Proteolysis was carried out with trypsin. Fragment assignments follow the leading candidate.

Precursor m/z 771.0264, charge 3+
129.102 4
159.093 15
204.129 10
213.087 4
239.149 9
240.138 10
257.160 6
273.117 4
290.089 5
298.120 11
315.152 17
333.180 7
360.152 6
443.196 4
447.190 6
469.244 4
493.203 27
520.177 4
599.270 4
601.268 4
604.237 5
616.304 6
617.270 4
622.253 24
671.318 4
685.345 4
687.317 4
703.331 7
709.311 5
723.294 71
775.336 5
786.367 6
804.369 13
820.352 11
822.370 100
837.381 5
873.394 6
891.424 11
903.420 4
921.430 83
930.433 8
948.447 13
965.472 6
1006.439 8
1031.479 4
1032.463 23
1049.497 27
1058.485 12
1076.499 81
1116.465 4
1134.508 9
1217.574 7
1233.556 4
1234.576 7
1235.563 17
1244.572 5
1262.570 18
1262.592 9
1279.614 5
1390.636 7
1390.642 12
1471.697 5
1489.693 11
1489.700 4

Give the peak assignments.
129.10 y1-H2O | 159.09 immonium W | 213.09 internal PD | 239.15 b2-H2O | 240.14 b2-NH3 | 257.16 b2 | 273.12 internal SGQ | 333.18 y3 | 360.15 internal PDF | 469.24 b4 | 493.20 y4 | 604.24 y5-H2O | 616.30 b5 | 622.25 y5 | 687.32 b12-NH3^2+ | 703.33 b6 | 723.29 y6 | 786.37 b7-H2O | 804.37 y7-H2O | 822.37 y7 | 873.39 b8-H2O | 891.42 b8 | 903.42 y8-H2O | 921.43 y8 | 930.43 b9-H2O | 948.45 b9 | 1031.48 y9-H2O | 1032.46 y9-NH3 | 1049.50 y9 | 1058.49 b10-H2O | 1076.50 b10 | 1217.57 y10-H2O | 1234.58 a11 | 1235.56 y10 | 1244.57 b11-H2O | 1262.57 b11 | 1390.64 b12 | 1471.70 b13-H2O | 1489.69 y13-H2O | 1489.70 b13

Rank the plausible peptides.
KQPDFSTSGQWQVVTEC[Carbamidomethyl]EGK
Reliability: almost certain, 99%
Close rivals: none in contention

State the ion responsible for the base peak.
Ion y7 is the peak at m/z 822.370: the last 7 residues (VTECEGK), charge 1+.

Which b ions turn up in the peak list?
b2, b4, b5, b6, b8, b9, b10, b11, b12 and b13.